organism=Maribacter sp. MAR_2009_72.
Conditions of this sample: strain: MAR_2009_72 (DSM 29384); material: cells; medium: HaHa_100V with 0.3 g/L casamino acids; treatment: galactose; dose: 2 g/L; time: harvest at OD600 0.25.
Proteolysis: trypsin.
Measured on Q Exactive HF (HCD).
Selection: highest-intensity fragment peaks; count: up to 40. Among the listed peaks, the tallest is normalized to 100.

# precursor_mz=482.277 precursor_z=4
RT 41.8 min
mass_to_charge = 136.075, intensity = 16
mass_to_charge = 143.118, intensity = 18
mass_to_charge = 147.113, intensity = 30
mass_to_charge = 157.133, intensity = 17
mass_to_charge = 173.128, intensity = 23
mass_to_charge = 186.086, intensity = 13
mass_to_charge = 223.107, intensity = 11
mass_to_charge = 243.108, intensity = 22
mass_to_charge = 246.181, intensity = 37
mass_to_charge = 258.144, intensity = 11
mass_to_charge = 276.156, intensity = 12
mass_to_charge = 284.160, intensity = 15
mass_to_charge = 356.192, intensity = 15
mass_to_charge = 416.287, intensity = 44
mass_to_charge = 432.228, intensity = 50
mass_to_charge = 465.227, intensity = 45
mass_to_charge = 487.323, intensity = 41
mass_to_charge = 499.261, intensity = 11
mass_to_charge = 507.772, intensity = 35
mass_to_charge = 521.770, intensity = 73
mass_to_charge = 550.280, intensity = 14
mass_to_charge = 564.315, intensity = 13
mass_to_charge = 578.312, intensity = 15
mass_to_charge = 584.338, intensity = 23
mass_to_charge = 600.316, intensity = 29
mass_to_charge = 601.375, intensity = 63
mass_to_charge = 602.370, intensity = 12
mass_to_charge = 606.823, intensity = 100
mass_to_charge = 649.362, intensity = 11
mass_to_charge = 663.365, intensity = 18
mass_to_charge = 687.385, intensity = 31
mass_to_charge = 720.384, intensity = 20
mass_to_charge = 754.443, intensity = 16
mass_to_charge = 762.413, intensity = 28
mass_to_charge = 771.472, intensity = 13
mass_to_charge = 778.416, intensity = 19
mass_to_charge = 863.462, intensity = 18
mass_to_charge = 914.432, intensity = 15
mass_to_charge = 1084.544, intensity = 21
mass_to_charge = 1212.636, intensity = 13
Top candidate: KPGMTREELIGINAGIVK
Est. probability: 0.99
Formula: C84H148N24O25S; Bond coverage: 9 of 17
Labelled peaks: y1 147.113; y2 246.181; y4 416.287; y5 487.323; y8 771.472; b8(2+) 465.227; b9(2+) 521.770; b10(2+) 578.312; b11 1212.636; b11(2+) 606.823; b12(2+) 663.365; b13(2+) 720.384; y6-NH3 584.338; y8-NH3 754.443; NA internal 186.086; NAG internal 243.108; GINA internal 356.192